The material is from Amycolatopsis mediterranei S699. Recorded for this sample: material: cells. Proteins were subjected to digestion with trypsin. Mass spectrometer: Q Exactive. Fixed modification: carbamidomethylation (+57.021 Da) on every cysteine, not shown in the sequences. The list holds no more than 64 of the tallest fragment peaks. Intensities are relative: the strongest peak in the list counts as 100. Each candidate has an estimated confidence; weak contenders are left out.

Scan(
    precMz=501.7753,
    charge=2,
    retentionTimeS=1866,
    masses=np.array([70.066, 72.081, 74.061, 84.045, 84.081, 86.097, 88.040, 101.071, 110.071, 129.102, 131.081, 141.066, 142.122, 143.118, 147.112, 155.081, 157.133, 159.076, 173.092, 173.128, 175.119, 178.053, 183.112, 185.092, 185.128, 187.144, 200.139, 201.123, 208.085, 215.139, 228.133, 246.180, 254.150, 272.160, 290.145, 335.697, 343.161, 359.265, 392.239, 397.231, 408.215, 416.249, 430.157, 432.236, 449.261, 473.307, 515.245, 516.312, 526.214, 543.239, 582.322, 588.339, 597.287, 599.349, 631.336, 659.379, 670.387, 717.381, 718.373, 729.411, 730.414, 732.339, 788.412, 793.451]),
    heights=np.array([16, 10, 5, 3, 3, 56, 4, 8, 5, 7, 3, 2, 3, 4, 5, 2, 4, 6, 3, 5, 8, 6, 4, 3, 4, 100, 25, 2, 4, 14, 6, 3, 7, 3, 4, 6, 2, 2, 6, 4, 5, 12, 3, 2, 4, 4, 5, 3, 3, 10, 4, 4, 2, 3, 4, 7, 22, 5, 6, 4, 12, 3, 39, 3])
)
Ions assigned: 147.112 = y1 +K; 246.180 = y2 +V; 359.265 = y3 +L; 473.307 = y4 +N; 588.339 = y5 +D; 717.381 = y6 +E; 788.412 = y7 +A; 215.139 = b2 +TI; 129.102 = y1-H2O; 74.061 = a1; 187.144 = a2; 157.133 = int. IA-CO; 185.128 = int. IA; 200.139 = int. NL-CO; 228.133 = int. NL; 343.161 = int. DNL; 430.157 = int. AEDN; 72.081 = Imm-V; 84.045 = Imm-E-H2O; 84.081 = Imm-K-NH3; 86.097 = Imm-L/I; 88.040 = Imm-D
Sequence: TIAEDNLVK (confident)
Mods: none | Theoretical neutral mass: 1001.5393 Da | Error: -3.3 ppm | Intensity explained: 57% | Bonds covered: 7 of 8 | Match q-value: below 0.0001 | Source protein: Arginine biosynthesis bifunctional protein ArgJ (argJ, A0A9R0P1Q8) | Location: 287-295 | Measured neutral mass: 1001.536 Da | Order taken from the database: T1-I2